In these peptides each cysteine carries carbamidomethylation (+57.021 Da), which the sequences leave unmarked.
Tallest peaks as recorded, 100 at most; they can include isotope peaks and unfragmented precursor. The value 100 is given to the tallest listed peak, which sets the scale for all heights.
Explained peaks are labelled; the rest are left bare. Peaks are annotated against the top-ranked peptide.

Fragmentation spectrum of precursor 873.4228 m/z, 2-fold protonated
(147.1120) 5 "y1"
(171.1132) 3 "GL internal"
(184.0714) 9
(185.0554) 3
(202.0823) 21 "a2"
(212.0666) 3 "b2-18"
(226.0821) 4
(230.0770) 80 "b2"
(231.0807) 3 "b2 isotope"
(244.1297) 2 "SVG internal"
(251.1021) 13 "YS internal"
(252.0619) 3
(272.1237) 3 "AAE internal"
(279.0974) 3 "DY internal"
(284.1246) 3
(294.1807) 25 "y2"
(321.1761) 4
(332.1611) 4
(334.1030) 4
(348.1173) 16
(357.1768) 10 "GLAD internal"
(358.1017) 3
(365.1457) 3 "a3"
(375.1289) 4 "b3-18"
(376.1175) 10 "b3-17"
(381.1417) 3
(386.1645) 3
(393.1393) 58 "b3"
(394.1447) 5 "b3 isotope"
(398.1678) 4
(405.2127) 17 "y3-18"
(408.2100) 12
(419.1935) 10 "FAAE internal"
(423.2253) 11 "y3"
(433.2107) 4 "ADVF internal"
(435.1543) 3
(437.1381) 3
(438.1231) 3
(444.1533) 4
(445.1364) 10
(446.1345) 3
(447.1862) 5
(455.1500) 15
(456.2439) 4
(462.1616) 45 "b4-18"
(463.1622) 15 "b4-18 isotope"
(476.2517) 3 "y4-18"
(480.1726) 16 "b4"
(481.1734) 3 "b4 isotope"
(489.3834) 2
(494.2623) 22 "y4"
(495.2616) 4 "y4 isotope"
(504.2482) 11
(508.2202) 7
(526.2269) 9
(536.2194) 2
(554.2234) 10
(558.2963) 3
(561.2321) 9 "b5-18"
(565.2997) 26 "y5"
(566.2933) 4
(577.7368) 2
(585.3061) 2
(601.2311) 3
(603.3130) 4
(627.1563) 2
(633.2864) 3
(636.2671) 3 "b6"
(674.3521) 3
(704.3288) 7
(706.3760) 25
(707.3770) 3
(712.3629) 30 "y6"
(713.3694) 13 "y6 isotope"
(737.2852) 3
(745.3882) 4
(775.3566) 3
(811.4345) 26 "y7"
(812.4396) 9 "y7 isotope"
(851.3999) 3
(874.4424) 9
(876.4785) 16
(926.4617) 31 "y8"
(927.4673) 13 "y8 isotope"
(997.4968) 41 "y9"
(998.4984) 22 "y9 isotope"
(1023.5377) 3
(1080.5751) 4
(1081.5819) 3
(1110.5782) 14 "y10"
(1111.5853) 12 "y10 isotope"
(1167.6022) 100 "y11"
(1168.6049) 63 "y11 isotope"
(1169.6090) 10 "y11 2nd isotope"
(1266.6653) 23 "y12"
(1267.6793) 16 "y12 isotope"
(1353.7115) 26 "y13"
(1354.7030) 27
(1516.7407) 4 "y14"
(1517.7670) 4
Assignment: NDYSVGLADVFAAEFK - 99%
Elemental formula: C80H116N18O26 | Calculated mass: 1744.8308 Da | Error: +0.1 ppm | Intensity explained: 75% | Bonds covered: 14 of 15 | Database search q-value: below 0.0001 | Organism: Bdellovibrio bacteriovorus | Observed mass: 1744.831 Da | Order not fixed by the main ion series: N1-D2

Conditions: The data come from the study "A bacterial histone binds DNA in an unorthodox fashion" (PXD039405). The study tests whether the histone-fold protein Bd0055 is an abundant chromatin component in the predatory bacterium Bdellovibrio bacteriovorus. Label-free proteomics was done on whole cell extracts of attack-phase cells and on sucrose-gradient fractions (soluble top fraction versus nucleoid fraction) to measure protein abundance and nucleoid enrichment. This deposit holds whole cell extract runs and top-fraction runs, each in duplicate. Sample details: organism: Bdellovibrio bacteriovorus; material: cells; extract: whole cell extract; method: Q Exactive, HCD, 120 min gradient. The proteins had been digested by trypsin. Frag. method: HCD.